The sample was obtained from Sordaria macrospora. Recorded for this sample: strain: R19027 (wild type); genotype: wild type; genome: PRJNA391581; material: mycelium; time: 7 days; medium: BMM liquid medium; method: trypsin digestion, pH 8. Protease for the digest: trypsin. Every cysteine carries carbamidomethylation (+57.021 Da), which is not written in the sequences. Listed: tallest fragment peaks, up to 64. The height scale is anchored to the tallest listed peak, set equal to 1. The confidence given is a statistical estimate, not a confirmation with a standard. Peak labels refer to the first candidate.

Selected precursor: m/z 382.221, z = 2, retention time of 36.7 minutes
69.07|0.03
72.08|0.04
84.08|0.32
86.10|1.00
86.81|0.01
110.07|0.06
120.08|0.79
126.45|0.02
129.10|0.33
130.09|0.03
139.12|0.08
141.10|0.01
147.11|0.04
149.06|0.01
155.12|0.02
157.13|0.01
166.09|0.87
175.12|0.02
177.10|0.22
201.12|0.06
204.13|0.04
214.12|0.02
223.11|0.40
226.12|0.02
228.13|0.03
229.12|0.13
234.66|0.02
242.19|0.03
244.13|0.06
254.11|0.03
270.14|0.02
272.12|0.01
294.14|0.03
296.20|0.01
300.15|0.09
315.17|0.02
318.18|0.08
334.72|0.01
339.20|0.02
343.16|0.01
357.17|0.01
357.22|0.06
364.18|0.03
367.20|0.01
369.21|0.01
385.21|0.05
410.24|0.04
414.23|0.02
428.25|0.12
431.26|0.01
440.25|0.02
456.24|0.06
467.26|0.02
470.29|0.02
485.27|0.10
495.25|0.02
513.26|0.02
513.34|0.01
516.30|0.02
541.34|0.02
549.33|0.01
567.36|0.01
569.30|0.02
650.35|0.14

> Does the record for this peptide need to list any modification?
No, none to report.

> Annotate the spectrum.
84.08 -> imm K-NH3, 86.10 -> imm L/I, 120.08 -> imm F, 166.09 -> y1, 201.12 -> int(DL-CO), 223.11 -> y2, 229.12 -> int(DL), 242.19 -> b2, 244.13 -> int(KD), 294.14 -> y3, 300.15 -> int(DLA), 339.20 -> b3-H2O, 428.25 -> int(KDLA), 470.29 -> b4, 513.34 -> a5, 541.34 -> b5, 650.35 -> y6

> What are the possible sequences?
IKDLAGF [firm]

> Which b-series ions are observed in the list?
b2, b4 and b5.

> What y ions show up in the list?
y1, y2, y3 and y6.

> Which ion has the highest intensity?
m/z 86.10 is identified as imm L/I, representing the immonium ion of leucine or isoleucine.